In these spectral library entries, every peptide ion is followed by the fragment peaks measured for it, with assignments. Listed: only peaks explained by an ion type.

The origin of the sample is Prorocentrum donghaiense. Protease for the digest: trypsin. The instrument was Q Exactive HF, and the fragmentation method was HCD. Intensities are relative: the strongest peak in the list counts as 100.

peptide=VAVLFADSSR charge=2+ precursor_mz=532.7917
120.0807 100 immonium F
143.1174 36 a2
158.0917 10 y1-NH3
171.1123 70 b2
175.1186 77 y1
270.1802 29 b3
349.1829 26 y3
464.2073 12 y4
535.2439 21 y5
682.3129 60 y6
795.3969 41 y7
894.4647 15 y8
Estimated probability: 99%

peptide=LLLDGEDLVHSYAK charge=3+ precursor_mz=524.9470
102.0550 10 immonium E
110.0714 20 immonium H
129.1021 29 y1-H2O
130.0862 27 y1-NH3
136.0756 9 immonium Y
147.1126 41 y1
187.0702 4 internal-GE
199.1803 100 a2
201.1229 28 y2-NH3
218.1492 12 y2
227.1747 31 b2
229.1186 22 internal-LD
286.1380 9 internal-LDG
302.0974 10 internal-DGE
381.2154 4 y3
399.2226 4 internal-LLDG
417.1228 4 internal-DGED
468.2434 15 y4
605.3044 19 y5
704.3682 11 y6
932.4798 6 y8
1118.5476 5 y10
1233.5756 5 y11
Estimated probability: 99%

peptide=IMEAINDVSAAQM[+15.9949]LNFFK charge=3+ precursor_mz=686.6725
101.0711 42 immonium Q
104.0530 18 immonium M
120.0806 80 immonium F
129.1020 68 y1-H2O
130.0859 42 y1-NH3
147.1124 77 y1
217.1362 100 a2
230.1138 17 internal-SAA
245.1309 58 b2
294.1810 34 y2
332.1252 23 internal-MEA
374.1745 20 b3
441.2466 17 y3
445.2104 45 b4
555.2866 26 y4
668.3655 23 y5
787.3588 21 b7
815.4031 19 y6
1014.5068 19 y8
1108.5743 19 y10-CH4SO
1172.5635 11 y10
Estimated probability: 99%

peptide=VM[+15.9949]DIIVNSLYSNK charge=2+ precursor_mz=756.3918
129.1020 35 y1-H2O
130.0860 10 y1-NH3
136.0753 15 immonium Y
147.1128 16 y1
173.1276 4 internal-SL-CO
183.1127 20 b2-CH4SO
185.1643 9 internal-IV-CO
199.1801 8 internal-II-CO
201.1226 6 internal-SL
202.0816 5 internal-NS
213.1590 13 internal-IV
214.1177 5 internal-VN
227.1753 7 internal-II
229.1179 7 internal-DI
244.1283 3 y2-NH3
247.1105 68 b2
261.1555 16 y2
263.0688 31 internal-M[+15.9949]D
298.1396 16 b3-CH4SO
315.1660 8 internal-NSL
342.2013 8 internal-DII
348.1900 32 y3
362.1369 100 b3
376.1513 30 internal-M[+15.9949]DI
411.2216 5 b4-CH4SO
414.2325 6 internal-IVNS
441.2715 2 internal-DIIV
447.2258 42 a4
475.2216 33 b4
478.2253 4 internal-NSLY
489.2365 7 internal-M[+15.9949]DII
511.2492 35 y4
524.3060 4 b5-CH4SO
560.3111 3 a5
588.3033 8 b5
624.3303 13 y5
711.3659 13 y6
808.3800 5 y7-NH3
825.4087 35 y7
924.4774 49 y8
1020.5346 4 y9-NH3
1037.5608 55 y9
1265.6642 29 y11
Estimated probability: 99%

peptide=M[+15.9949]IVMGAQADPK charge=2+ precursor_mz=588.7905
129.1022 9 y1-H2O
147.1130 5 y1
197.1275 4 b2-CH4SO
200.1024 4 internal-AQ
226.1546 9 y2-H2O
233.1313 100 a2
244.1650 69 y2
261.1262 34 b2
296.1964 8 b3-CH4SO
315.1293 3 internal-QAD
332.1990 2 a3
360.1938 28 b3
388.1646 3 internal-MGAQ
629.3256 3 y6
686.3449 14 y7
817.3816 20 y8
916.4542 19 y9
Estimated probability: 99%